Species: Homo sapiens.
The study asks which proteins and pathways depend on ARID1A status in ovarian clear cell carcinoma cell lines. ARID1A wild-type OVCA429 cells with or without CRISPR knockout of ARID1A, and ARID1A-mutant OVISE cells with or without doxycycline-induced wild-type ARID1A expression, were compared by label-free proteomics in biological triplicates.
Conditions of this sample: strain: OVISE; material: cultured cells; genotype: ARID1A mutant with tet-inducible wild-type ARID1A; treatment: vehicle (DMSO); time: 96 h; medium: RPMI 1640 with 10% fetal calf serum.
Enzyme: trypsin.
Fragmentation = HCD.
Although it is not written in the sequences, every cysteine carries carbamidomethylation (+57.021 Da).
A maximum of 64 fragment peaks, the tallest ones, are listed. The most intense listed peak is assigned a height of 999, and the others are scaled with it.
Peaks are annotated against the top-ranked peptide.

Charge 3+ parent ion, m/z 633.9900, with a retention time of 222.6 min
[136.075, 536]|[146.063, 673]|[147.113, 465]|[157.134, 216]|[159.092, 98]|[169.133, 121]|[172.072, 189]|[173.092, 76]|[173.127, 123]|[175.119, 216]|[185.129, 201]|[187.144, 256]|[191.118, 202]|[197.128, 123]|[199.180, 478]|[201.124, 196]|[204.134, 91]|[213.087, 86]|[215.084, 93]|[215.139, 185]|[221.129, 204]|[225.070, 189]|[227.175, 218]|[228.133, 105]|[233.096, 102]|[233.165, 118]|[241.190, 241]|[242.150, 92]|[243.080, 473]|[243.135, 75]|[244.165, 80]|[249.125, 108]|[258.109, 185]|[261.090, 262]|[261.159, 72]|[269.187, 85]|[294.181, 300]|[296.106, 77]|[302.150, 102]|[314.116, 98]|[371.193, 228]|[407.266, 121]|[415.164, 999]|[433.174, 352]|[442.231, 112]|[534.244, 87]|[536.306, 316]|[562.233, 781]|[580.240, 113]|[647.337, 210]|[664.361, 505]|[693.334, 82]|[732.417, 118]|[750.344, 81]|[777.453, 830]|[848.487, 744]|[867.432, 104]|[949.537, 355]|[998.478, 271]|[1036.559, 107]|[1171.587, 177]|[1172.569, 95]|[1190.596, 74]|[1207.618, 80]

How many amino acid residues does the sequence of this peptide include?
The peptide has 17 residues.

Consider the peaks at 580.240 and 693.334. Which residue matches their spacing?
Here the gap is 113.094, a match for leucine or isoleucine (L/I) with its residue mass of 113.084.

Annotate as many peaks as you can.
146.063,a1
147.113,y1
157.134,AI-CO internal
172.072,GN internal
173.092,AT internal
185.129,AI internal
204.134,y3(2+)
215.139,EL-CO internal
221.129,TF-CO internal
233.096,a2
233.165,FI-CO internal
242.150,IQ internal
243.080,b2-H2O
243.135,EL internal
249.125,TF internal
258.109,QE internal
261.090,b2
261.159,FI internal
294.181,y2
314.116,b3-H2O
371.193,IQE internal
407.266,y3
415.164,b4-H2O
433.174,b4
442.231,AIQE internal
536.306,y4
562.233,b5-H2O
580.240,b5
647.337,y5-NH3
664.361,y5
693.334,b6
750.344,b7
777.453,y6
848.487,y7
949.537,y8
1036.559,y9
1190.596,y11-NH3
1207.618,y11

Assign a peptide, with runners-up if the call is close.
(+42.01)-MSATFIGNSTAIQELFK, firm, 99%

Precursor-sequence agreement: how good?
Referenced to the computed m/z of 633.9889, the error is +1.8 ppm.

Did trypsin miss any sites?
It has none.

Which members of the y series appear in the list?
y1, y2, y3, y4, y5, y6, y7, y8, y9 and y11.